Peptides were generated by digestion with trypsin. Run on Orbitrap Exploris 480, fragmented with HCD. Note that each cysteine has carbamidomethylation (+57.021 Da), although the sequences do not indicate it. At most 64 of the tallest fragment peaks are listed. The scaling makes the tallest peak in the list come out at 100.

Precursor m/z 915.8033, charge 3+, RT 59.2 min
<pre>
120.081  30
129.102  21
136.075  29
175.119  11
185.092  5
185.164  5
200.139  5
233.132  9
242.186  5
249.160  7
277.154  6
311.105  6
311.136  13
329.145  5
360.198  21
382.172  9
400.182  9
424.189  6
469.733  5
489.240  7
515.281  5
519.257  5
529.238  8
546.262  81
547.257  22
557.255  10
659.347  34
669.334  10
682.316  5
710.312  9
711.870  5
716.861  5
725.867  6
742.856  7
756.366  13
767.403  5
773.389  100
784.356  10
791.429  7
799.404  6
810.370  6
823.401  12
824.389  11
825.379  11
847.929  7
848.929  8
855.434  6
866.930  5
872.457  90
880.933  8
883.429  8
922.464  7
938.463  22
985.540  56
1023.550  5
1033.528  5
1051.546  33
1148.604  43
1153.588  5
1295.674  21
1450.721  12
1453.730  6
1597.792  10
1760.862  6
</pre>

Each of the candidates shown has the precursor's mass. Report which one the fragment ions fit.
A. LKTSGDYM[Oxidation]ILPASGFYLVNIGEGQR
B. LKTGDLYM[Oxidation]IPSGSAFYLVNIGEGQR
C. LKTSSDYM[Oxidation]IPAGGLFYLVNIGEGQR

B, i.e. LKTGDLYM[Oxidation]IPSGSAFYLVNIGEGQR. In terms of matched b and y ions, the counts are 17 for A, 24 for B and 18 for C.

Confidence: very strong
Peak labels:
* 175.119 = y1
* 360.198 = y3
* 489.240 = y4
* 546.262 = y5
* 659.347 = y6
* 773.389 = y7
* 872.457 = y8
* 985.540 = y9
* 1295.674 = y11
* 1453.730 = y13
* 847.929 = y16²⁺
* 242.186 = b2
* 515.281 = b5
* 791.429 = b7
* 938.463 = b8
* 469.733 = b8²⁺
* 1051.546 = b9
* 1148.604 = b10
* 1450.721 = b14
* 725.867 = b14²⁺
* 1597.792 = b15
* 799.404 = b15²⁺
* 1760.862 = b16
* 880.933 = b16²⁺
* 529.238 = y5-NH3
* 756.366 = y7-NH3
* 855.434 = y8-NH3
* 1033.528 = b9-H2O
* 716.861 = b14-H2O²⁺
* 1023.550 = a9
* 185.092 = internal-PS
* 249.160 = internal-LY-CO
* 277.154 = internal-LY
* 311.105 = internal-YM[Oxidation]
* 311.136 = internal-FY
* 329.145 = internal-PSGS
* 400.182 = internal-PSGSA
* 424.189 = internal-LYM[Oxidation]
* 120.081 = imm(F)
* 136.075 = imm(Y)